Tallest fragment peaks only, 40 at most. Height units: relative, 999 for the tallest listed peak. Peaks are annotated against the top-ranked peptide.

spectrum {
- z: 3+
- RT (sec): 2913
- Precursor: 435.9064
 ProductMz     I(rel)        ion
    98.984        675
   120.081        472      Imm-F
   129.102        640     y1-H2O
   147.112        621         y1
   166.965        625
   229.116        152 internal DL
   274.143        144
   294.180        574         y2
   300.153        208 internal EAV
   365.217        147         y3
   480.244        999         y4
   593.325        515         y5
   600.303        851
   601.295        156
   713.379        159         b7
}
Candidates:
* KEAVGDLLDAFK, 99%
PTMs: none; Molecular formula: C59H96N14O19; Monoisotopic mass: 1304.6976 Da; Mass error: -0.2 ppm; Intensity explained: 65%; Bonds covered: 5 of 11; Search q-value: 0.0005; Observed mass: 1304.697 Da

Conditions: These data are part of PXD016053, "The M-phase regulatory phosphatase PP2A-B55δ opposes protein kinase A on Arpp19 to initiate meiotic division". Organism(s): Xenopus laevis. Proteolysis: trypsin. Instrument: Q Exactive Plus.